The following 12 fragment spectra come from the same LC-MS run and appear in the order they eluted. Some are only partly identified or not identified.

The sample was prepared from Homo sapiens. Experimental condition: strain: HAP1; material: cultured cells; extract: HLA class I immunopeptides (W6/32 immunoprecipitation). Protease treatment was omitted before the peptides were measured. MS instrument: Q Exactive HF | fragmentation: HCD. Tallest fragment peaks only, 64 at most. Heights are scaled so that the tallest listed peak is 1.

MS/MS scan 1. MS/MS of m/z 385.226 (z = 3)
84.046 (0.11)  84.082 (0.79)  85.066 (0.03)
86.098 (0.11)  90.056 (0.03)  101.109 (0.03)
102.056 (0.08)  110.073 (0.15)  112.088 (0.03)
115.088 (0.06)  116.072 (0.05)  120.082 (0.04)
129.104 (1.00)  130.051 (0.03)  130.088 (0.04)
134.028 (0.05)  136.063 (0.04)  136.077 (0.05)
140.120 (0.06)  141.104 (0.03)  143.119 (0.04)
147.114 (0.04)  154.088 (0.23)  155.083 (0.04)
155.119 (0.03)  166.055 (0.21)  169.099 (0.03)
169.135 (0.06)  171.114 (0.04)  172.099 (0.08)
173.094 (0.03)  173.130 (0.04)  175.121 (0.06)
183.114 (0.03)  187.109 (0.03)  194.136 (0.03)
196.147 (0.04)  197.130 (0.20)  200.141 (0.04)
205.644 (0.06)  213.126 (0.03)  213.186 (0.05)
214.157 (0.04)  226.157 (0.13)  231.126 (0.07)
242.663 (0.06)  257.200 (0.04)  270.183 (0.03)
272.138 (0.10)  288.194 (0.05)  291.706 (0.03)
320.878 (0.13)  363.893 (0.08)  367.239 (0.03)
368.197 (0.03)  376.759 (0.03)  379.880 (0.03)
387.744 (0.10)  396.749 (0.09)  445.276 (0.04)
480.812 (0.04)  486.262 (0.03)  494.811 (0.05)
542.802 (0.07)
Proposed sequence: REKLKHPVM(+15.99) (confidence 65%); alternatively KGSRGGRKGGPP (confidence 10%)
Marked peaks (top candidate): [(84.08, "Imm-K-NH3"), (166.06, "y1"), (110.07, "Imm-H"), (84.05, "Imm-E-H2O"), (86.10, "Imm-L/I"), (387.74, "b6-H2O++"), (396.75, "b6++"), (102.06, "Imm-E"), (363.89, "precursor-CH4SO+++"), (494.81, "b8++"), (445.28, "b7++"), (112.09, "Imm-R-NH3"), (101.11, "Imm-K")]

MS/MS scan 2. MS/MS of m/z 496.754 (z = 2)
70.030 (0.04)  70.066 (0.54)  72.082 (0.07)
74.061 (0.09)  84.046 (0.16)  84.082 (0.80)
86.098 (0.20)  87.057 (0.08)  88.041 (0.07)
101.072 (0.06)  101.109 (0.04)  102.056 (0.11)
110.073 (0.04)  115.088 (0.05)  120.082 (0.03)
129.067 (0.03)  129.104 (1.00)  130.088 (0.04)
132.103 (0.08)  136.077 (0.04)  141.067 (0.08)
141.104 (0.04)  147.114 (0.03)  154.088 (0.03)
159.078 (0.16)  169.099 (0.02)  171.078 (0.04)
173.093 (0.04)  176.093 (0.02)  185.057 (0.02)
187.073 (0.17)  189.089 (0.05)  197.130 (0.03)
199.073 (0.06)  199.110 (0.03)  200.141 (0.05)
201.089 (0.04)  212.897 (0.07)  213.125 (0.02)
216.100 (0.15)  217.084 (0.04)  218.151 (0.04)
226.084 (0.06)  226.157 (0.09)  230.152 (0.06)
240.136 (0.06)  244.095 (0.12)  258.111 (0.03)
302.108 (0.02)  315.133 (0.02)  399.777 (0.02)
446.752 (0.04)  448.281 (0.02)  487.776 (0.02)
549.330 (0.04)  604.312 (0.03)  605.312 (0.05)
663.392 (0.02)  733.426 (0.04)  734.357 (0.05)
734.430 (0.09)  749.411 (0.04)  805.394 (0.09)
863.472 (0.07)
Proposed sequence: NEAETKSTL (confidence 90%)
PTMs: none
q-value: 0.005
Residues the ladder does not order: N1-E2, K6-T8
Marked peaks: [(84.08, "Imm-K-NH3"), (86.10, "Imm-L/I"), (84.05, "Imm-E-H2O"), (216.10, "a2"), (244.10, "b2"), (102.06, "Imm-E"), (74.06, "Imm-T"), (132.10, "y1"), (87.06, "a1"), (226.08, "b2-H2O"), (749.41, "y7"), (101.11, "Imm-K"), (549.33, "y5"), (315.13, "b3"), (448.28, "y4")]

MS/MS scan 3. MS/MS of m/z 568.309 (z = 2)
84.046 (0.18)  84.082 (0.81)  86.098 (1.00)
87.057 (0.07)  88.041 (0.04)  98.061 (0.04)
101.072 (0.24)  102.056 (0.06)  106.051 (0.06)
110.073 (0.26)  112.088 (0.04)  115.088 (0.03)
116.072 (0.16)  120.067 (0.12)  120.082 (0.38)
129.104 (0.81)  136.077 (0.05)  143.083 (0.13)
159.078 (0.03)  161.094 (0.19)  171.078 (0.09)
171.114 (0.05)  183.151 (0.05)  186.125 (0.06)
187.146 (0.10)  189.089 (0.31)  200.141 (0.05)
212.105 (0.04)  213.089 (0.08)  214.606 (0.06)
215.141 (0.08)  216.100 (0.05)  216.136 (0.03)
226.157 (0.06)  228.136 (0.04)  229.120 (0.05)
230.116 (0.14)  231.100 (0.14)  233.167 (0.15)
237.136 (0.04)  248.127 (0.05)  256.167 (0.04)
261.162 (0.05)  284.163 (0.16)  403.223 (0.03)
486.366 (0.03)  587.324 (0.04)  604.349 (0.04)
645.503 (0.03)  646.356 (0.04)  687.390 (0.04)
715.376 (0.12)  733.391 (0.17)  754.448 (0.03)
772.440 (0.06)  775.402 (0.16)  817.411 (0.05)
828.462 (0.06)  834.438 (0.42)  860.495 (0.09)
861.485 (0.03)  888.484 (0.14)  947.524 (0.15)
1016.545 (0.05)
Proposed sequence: STITSREIQT (confidence 99%)
PTMs: none
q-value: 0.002
Residues the ladder does not order: S1-T2, S5-R6
Marked peaks: [(86.10, "Imm-L/I"), (834.44, "y7"), (189.09, "b2"), (101.07, "Imm-Q"), (161.09, "a2"), (84.05, "Imm-E-H2O"), (733.39, "y6"), (284.16, "b3-H2O"), (775.40, "b7"), (947.52, "y8"), (888.48, "b8"), (230.12, "y2-H2O"), (231.10, "y2-NH3"), (120.07, "y1"), (715.38, "y6-H2O"), (187.15, "TI-CO internal"), (860.50, "a8"), (171.08, "b2-H2O"), (215.14, "TI internal"), (102.06, "y1-H2O"), (248.13, "y2"), (1016.55, "b9"), (817.41, "y7-NH3"), (112.09, "Imm-R-NH3"), (646.36, "b6"), (403.22, "b4"), (861.49, "a8 13C")]

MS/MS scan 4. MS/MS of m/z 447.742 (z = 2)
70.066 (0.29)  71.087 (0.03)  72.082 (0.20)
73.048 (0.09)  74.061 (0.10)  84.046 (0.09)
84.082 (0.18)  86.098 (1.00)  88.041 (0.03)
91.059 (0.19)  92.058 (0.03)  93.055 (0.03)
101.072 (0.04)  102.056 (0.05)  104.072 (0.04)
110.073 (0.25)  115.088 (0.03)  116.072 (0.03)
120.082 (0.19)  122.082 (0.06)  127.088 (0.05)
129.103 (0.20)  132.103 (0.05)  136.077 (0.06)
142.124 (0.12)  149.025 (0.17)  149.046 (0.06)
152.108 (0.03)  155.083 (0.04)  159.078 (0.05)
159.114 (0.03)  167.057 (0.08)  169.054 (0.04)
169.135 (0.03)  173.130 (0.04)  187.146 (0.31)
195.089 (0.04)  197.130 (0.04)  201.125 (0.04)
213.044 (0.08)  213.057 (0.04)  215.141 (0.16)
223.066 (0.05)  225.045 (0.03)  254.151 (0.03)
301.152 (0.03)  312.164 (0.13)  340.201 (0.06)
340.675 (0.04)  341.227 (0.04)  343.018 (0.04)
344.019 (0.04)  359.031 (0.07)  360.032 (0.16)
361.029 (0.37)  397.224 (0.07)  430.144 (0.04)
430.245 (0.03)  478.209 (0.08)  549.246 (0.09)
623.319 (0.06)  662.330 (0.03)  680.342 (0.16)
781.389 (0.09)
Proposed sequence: ITGPEGHAL (confidence 99%)
PTMs: none
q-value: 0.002
Residues the ladder does not order: P4-E5, H7-A8
Marked peaks: [(86.10, "Imm-L/I"), (187.15, "a2"), (70.07, "Imm-P"), (110.07, "Imm-H"), (215.14, "b2"), (680.34, "y7"), (312.16, "y6++"), (74.06, "Imm-T"), (781.39, "y8"), (84.05, "Imm-E-H2O"), (397.22, "y4"), (340.20, "y3"), (623.32, "y6"), (159.08, "TG internal"), (132.10, "y1"), (102.06, "Imm-E"), (127.09, "GP-CO internal"), (197.13, "b2-H2O"), (340.68, "y7++"), (155.08, "GP internal"), (195.09, "GH internal"), (662.33, "y7-H2O"), (254.15, "b3-H2O")]

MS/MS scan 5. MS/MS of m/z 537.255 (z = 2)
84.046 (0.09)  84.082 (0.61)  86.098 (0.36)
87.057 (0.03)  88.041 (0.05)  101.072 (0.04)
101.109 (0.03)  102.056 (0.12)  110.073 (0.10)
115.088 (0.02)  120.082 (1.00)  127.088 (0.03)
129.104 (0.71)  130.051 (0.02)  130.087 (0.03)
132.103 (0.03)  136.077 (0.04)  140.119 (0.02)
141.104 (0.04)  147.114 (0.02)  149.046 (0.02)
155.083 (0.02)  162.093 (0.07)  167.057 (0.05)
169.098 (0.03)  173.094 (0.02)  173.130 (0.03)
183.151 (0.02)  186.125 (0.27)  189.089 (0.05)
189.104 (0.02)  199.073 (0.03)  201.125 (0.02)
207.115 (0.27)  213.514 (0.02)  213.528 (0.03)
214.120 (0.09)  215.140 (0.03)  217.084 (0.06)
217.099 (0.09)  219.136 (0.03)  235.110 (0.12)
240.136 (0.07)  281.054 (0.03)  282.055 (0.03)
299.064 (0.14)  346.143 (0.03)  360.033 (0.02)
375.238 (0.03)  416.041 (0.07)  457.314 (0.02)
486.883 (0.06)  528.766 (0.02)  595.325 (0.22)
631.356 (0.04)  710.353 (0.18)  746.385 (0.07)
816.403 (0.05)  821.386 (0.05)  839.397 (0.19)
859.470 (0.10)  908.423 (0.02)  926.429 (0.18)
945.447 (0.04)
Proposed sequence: FSEDGYRTV (confidence 99%)
PTMs: none
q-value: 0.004
Residues the ladder does not order: G5-Y6, T8-V9
Marked peaks: [(120.08, "Imm-F"), (207.12, "a2"), (595.33, "y5"), (839.40, "y7"), (710.35, "y6"), (926.43, "y8"), (102.06, "Imm-E"), (235.11, "b2"), (84.05, "Imm-E-H2O"), (217.10, "b2-H2O"), (821.39, "y7-H2O"), (88.04, "Imm-D"), (136.08, "Imm-Y"), (375.24, "y3"), (219.14, "y2"), (346.14, "b3-H2O"), (201.13, "y2-H2O"), (908.42, "y8-H2O")]

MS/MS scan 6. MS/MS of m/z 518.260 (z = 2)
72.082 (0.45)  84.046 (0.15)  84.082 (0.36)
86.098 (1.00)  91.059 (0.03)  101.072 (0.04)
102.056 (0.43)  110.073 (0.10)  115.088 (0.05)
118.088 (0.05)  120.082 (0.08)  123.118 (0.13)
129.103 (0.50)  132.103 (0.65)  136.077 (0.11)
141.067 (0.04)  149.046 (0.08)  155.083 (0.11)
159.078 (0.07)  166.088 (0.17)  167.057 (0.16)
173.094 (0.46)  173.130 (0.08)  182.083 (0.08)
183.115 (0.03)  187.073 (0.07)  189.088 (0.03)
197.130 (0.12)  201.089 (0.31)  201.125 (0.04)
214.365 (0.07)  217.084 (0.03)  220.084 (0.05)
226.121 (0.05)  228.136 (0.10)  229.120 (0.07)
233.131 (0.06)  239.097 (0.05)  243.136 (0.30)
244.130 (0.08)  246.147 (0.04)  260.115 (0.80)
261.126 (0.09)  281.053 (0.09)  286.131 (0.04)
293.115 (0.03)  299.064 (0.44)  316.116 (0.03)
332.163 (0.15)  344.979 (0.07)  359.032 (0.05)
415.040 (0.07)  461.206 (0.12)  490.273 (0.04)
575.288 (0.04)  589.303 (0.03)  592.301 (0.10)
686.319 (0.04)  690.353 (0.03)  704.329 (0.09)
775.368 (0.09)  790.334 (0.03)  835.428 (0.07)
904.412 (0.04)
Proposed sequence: AEDKPYAEL (confidence 99%)
PTMs: none
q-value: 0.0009
Residues the ladder does not order: A1-E2, P5-Y6
Marked peaks: [(86.10, "Imm-L/I"), (132.10, "y1"), (173.09, "a2"), (102.06, "Imm-E"), (84.08, "Imm-K-NH3"), (201.09, "b2"), (243.14, "y2-H2O"), (84.05, "Imm-E-H2O"), (332.16, "PYA internal"), (461.21, "PYAE internal"), (136.08, "Imm-Y"), (592.30, "y5"), (704.33, "b6"), (775.37, "b7"), (835.43, "y7"), (904.41, "b8"), (686.32, "b6-H2O"), (316.12, "b3")]

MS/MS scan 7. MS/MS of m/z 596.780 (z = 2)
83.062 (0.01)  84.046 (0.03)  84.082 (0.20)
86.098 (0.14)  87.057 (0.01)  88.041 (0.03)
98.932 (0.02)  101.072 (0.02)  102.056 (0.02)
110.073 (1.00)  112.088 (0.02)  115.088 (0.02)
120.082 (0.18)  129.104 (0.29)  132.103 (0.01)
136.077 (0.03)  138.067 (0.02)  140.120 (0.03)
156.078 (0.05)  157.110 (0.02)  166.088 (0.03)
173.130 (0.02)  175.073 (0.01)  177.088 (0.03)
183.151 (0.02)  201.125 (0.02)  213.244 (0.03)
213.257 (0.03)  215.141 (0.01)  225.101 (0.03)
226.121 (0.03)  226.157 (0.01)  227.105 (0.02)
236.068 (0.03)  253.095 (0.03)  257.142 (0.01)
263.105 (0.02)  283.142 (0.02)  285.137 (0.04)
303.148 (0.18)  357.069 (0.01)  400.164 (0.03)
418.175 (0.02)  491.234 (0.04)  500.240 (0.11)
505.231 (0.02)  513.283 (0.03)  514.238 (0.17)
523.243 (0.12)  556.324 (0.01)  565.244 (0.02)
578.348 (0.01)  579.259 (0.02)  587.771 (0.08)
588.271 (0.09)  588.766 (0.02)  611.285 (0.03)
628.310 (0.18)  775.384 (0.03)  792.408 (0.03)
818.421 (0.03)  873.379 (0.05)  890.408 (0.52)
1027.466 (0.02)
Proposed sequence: RLNEDFDHF (confidence 99%)
PTMs: none
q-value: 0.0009
Residues the ladder does not order: R1-E4
Marked peaks: [(110.07, "Imm-H"), (890.41, "b7"), (303.15, "y2"), (628.31, "b5"), (120.08, "Imm-F"), (514.24, "b8++"), (86.10, "Imm-L/I"), (588.27, "precursor-H2O++ 13C"), (587.77, "precursor-H2O++"), (873.38, "b7-NH3"), (285.14, "y2-H2O"), (400.16, "y3-H2O"), (88.04, "Imm-D"), (253.10, "DH internal"), (513.28, "b4"), (84.05, "Imm-E-H2O"), (775.38, "b6"), (611.29, "b5-NH3"), (225.10, "DH-CO internal"), (166.09, "y1"), (505.23, "b8-H2O++"), (565.24, "y4"), (418.18, "y3"), (263.11, "DF internal"), (112.09, "Imm-R-NH3"), (102.06, "Imm-E"), (1027.47, "b8"), (588.77, "precursor-H2O++ 13C2"), (87.06, "Imm-N"), (257.14, "b4++")]

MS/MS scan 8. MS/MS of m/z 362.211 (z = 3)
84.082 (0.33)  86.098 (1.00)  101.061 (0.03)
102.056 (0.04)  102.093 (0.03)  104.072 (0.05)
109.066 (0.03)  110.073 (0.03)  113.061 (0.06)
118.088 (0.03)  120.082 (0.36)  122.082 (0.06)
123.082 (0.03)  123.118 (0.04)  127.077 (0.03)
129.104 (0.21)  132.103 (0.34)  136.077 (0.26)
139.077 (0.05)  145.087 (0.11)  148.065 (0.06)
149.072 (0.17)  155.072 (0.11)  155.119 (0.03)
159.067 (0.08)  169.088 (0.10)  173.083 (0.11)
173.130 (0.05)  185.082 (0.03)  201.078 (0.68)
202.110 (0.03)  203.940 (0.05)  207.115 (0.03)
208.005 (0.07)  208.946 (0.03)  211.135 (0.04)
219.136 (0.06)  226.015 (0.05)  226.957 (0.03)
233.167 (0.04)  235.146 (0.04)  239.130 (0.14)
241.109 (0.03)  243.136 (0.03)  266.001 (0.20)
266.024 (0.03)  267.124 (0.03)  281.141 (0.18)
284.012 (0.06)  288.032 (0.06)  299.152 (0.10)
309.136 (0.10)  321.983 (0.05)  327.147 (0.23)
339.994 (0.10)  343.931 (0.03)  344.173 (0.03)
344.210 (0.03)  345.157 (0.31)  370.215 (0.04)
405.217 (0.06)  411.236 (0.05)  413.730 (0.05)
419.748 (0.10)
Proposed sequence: KEFKAYVSL (confidence 90%)
PTMs: none
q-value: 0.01
Residues the ladder does not order: K1-F3, K4-V7
Marked peaks: [(86.10, "Imm-L/I"), (120.08, "Imm-F"), (132.10, "y1"), (84.08, "Imm-K-NH3"), (136.08, "Imm-Y"), (219.14, "y2"), (405.22, "b3"), (102.06, "Imm-E"), (241.11, "b2-NH3")]

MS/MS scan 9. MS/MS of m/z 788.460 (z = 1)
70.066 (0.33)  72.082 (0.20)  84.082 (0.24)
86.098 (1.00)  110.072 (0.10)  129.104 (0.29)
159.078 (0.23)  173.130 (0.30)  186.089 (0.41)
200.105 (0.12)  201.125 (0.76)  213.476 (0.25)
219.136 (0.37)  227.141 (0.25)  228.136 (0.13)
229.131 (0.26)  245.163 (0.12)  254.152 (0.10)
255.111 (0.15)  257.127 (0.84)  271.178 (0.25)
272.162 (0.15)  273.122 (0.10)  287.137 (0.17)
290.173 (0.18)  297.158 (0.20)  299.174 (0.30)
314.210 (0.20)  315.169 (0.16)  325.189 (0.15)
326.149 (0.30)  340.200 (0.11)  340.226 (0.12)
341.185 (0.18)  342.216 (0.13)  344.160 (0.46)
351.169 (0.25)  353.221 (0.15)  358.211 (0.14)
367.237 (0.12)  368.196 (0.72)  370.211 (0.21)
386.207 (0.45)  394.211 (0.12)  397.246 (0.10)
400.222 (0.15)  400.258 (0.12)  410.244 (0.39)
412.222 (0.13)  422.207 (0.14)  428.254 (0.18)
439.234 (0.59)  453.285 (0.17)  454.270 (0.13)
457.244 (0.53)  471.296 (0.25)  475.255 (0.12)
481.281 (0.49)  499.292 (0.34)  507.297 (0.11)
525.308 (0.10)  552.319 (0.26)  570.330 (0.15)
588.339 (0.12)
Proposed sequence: SLIGGAASL (confidence 95%)
PTMs: none
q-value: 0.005
Residues the ladder does not order: S1-L2, S8-L9
Marked peaks: [(86.10, "Imm-L/I"), (257.13, "GGAA internal"), (201.13, "b2"), (457.24, "y6-H2O"), (481.28, "b6-H2O"), (186.09, "GGA internal"), (410.24, "b5-H2O"), (219.14, "y2"), (499.29, "b6"), (299.17, "IGGA internal"), (173.13, "a2"), (552.32, "b7-H2O"), (471.30, "a6"), (314.21, "b3"), (428.25, "b5"), (290.17, "y3"), (287.14, "GAAS internal"), (353.22, "b4-H2O"), (570.33, "b7"), (272.16, "y3-H2O"), (400.22, "y5-H2O"), (228.14, "IGG internal"), (400.26, "a5"), (475.26, "y6"), (200.11, "GAA internal"), (588.34, "y7")]

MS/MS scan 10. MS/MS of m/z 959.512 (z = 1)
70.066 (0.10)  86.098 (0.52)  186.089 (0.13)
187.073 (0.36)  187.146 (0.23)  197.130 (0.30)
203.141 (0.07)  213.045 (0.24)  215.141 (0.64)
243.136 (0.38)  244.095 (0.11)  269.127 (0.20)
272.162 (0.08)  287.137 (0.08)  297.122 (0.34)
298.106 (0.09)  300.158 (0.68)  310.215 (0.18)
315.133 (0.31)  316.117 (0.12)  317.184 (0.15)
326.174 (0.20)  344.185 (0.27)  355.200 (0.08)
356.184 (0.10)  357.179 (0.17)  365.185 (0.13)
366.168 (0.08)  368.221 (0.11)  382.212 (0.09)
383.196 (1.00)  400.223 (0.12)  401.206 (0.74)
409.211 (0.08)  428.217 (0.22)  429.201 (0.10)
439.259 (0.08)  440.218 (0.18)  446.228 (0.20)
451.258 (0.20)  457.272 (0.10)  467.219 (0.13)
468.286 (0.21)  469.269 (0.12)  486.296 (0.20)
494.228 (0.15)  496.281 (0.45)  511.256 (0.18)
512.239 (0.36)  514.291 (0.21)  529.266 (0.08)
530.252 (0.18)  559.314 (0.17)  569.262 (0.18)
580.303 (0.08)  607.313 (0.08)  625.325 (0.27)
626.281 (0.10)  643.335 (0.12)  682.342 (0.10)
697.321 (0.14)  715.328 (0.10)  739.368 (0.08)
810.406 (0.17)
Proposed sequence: GELTLEGGAL (confidence 99%)
PTMs: none
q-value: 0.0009
Residues the ladder does not order: G1-E2, A9-L10
Marked peaks: [(401.21, "b4"), (300.16, "b3"), (86.10, "Imm-L/I"), (496.28, "b5-H2O"), (187.07, "b2"), (315.13, "EGGA internal"), (625.33, "b6-H2O"), (344.19, "ELT internal"), (428.22, "y5-H2O"), (514.29, "b5"), (446.23, "y5"), (486.30, "a5"), (326.17, "ELT-H2O internal"), (810.41, "b9-H2O"), (559.31, "y6"), (357.18, "LEGG internal"), (317.18, "y4"), (186.09, "GGA internal"), (643.34, "b6"), (244.10, "EGG internal"), (682.34, "b7-H2O"), (457.27, "ELTL internal"), (272.16, "a3"), (739.37, "b8-H2O"), (203.14, "y2")]

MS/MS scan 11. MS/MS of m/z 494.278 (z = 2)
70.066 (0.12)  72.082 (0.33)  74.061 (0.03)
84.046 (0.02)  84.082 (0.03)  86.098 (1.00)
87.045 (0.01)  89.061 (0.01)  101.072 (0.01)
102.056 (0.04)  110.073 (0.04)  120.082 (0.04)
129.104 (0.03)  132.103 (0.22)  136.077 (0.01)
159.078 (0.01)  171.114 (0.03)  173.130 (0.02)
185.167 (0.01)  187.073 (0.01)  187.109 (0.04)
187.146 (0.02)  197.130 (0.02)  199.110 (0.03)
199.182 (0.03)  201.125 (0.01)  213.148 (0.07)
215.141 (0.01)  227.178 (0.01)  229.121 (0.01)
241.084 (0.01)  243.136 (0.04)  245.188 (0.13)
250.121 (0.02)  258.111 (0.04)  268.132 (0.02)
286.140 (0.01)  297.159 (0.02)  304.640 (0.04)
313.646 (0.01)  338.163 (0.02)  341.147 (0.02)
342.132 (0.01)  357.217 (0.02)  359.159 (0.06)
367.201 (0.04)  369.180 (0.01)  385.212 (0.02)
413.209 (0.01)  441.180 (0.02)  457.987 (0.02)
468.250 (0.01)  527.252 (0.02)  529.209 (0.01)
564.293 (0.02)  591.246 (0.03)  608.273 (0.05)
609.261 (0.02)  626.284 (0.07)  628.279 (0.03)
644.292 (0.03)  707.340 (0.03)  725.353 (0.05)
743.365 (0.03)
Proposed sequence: QETPTSVLL (confidence 99%)
PTMs: none
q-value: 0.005
Residues the ladder does not order: Q1-E2, P4-S6
Marked peaks: [(86.10, "Imm-L/I"), (72.08, "Imm-V"), (132.10, "y1"), (245.19, "y2"), (70.07, "Imm-P"), (626.28, "b6-H2O"), (359.16, "b3"), (725.35, "b7-H2O"), (258.11, "b2"), (102.06, "Imm-E"), (187.11, "SV internal"), (644.29, "b6"), (199.11, "TP internal"), (171.11, "TP-CO internal"), (743.37, "b7"), (74.06, "Imm-T"), (84.05, "Imm-E-H2O"), (268.13, "PTS-H2O internal"), (385.21, "PTSV internal"), (341.15, "b3-H2O"), (227.18, "y2-H2O"), (286.14, "PTS internal"), (241.08, "b2-NH3"), (342.13, "b3-NH3"), (101.07, "a1")]

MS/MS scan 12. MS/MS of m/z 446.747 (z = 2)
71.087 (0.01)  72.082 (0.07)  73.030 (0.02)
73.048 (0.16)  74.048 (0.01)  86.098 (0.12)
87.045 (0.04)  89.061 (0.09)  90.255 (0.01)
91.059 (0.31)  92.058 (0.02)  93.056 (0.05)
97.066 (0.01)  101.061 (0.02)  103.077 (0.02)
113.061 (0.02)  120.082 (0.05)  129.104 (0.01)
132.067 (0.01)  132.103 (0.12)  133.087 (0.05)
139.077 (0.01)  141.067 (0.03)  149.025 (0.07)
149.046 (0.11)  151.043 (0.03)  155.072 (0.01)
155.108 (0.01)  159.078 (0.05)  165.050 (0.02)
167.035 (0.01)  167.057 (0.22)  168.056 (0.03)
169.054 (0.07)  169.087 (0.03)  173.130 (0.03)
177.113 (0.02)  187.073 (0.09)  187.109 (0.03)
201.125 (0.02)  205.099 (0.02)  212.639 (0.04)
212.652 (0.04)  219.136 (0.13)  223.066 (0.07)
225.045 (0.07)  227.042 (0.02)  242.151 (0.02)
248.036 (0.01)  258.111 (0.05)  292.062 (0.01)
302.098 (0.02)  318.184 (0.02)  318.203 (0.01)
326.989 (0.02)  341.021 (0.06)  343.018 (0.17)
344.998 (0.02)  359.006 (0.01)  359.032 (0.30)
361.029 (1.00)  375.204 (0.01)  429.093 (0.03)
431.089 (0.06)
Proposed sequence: GEALGFVSL (confidence 99%)
PTMs: none
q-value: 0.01
Residues the ladder does not order: G1-E2, L4-F6
Marked peaks: [(219.14, "y2"), (86.10, "Imm-L/I"), (132.10, "y1"), (187.07, "b2"), (72.08, "Imm-V"), (120.08, "Imm-F"), (159.08, "a2"), (258.11, "b3"), (201.13, "y2-H2O"), (318.20, "y3")]